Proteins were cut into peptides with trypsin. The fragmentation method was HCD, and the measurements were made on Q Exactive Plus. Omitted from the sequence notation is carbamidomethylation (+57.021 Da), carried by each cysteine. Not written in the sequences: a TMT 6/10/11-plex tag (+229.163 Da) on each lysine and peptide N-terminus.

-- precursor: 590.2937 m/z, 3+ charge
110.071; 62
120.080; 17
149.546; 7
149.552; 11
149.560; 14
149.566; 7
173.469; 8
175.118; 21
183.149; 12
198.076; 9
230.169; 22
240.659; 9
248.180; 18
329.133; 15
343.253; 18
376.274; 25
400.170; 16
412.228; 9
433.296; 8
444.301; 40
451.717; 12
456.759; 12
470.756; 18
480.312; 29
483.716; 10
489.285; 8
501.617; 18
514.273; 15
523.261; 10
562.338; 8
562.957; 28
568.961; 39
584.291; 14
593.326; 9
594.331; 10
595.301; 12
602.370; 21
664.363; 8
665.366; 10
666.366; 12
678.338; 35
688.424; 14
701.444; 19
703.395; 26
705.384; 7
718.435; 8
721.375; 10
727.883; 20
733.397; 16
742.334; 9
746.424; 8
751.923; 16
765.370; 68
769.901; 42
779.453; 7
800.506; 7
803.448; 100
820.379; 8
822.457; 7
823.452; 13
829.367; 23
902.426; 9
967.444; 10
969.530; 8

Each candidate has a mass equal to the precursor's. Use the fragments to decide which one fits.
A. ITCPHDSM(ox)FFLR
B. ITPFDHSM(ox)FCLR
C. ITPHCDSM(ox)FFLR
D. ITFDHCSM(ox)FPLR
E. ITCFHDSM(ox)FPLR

ITPFDHSM(ox)FCLR, candidate B.

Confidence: 0.99
Assignments: y1 (175.118); y4 (595.301); y5 (742.334); y6 (829.367); y7++ (483.716); b1 (343.253); b2 (444.301); b4 (688.424); b5 (803.448); b6++ (470.756); b7++ (514.273); y5-CH4SO (678.338); y6-CH4SO (765.370); y7-CH4SO (902.426); y7-CH4SO++ (451.717); p-CH4SO+++ (568.961); p-H2O+++ (584.291); imm. H (110.071); imm. F (120.080); cleaved tag (230.169)
Likely co-fragmented peptide: TASIVVFNTDSVER (3+), giving b3 (489.285); b4 (602.370); b6 (800.506); y7 (820.379); y8 (967.444)